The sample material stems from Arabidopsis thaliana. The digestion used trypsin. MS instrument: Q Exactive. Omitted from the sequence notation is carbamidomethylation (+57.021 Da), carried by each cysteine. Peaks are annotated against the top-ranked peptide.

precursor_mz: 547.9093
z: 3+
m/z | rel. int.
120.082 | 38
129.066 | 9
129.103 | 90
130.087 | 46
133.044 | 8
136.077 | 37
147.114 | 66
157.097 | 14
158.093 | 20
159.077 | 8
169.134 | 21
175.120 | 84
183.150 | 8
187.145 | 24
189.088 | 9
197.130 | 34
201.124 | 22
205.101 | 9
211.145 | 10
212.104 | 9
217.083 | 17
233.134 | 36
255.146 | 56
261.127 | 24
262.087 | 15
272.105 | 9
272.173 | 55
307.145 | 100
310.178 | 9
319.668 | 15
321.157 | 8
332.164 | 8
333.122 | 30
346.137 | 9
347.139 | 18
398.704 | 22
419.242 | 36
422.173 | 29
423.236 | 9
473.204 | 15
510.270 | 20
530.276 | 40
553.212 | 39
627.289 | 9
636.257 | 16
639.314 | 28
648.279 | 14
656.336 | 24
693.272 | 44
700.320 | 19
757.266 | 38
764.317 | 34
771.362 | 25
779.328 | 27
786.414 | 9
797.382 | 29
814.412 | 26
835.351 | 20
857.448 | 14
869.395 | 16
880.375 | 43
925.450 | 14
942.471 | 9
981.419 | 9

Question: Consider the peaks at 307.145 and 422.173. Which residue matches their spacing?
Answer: The gap is 115.028, which matches aspartate (D), residue mass 115.027.

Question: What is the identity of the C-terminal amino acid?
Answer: That is lysine (K).

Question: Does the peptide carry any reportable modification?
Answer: Yes, list oxidation on M10.

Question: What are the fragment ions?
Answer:
- 129.103: y1-H2O
- 130.087: y1-NH3
- 133.044: C(cam) immonium
- 147.114: y1
- 255.146: b4-H2O++
- 307.145: y2
- 319.668: b5-H2O++
- 333.122: GAGM[+15.9949] internal
- 398.704: b7-H2O++
- 422.173: y3
- 510.270: b4-NH3
- 553.212: y4
- 639.314: b5-NH3
- 656.336: b5
- 693.272: y6-CH4SO
- 757.266: y6
- 786.414: a7
- 797.382: b7-NH3
- 814.412: b7
- 925.450: b9-NH3
- 942.471: b9

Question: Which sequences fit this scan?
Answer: QLREETGAGM[+15.9949]MDCK
Probability correct: 90%
Runners-up: QLREETGAGMM[+15.9949]DCK - 5%
The doubt is over which residue is modified.

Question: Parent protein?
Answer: Polyprotein of EF-Ts, chloroplastic (PETs, Q9SZD6), residues 526 to 539; number of other genes with the same peptide: 1.

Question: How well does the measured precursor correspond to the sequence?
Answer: With a calculated m/z of 547.9058, the error comes to +6.3 ppm.

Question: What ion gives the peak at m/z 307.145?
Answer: The signal at m/z 307.145 corresponds to y2, namely the last 2 residues (CK), charge 1+.

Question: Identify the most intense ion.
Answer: mz=307.145; ion=y2; description=the last 2 residues (CK), charge 1+